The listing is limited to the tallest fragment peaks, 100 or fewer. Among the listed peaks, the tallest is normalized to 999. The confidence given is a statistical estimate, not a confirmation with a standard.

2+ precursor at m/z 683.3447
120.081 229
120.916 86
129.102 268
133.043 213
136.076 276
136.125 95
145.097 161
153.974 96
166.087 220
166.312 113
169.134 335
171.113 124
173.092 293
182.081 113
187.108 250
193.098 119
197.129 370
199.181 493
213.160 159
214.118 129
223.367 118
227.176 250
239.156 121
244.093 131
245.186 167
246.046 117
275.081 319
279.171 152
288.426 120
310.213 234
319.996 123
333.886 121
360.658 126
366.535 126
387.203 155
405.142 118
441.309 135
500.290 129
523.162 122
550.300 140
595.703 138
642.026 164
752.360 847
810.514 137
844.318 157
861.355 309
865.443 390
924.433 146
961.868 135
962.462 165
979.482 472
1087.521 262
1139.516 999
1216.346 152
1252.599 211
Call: LLC[+57.0215]NISDRDIF
Confidence: 0.99
PTMs: carbamidomethylation on C3; Formula: C59H96N16O19S; Calculated mass: 1364.6758 Da; Precursor error: -0.7 ppm; Matched intensity: 47%; Backbone bonds with an ion: 8 of 10; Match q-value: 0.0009; Source protein: Major sperm protein (tag-164, Q9XWB4); Residues: 105-115; Observed mass: 1364.675 Da
Ion assignments: 120.081: F immonium, 133.043: C(cam) immonium, 166.087: y1, 199.181: a2, 227.176: b2, 275.081: internal C[+57.0215]N, 279.171: y2, 387.203: b3, 550.300: y4, 752.360: y6, 865.443: y7, 962.462: y8-NH3, 979.482: y8, 1087.521: b9, 1139.516: y9, 1252.599: y10

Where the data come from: Derived from Caenorhabditis elegans. Recorded for this sample: strain: syp-4::ha(ie29); gfp::cosa-1(meIs8); genotype: HA-tagged SYP-4, GFP-tagged COSA-1; material: meiotic nuclei from germline; time: young adult (48 hours after L1); medium: peptone-enriched nematode growth medium with E. coli OP50; treatment: bait: anti-HA antibody (SYP-4::HA); extract: anti-HA immunoprecipitation, in-gel digestion. The sample was digested using chymotrypsin.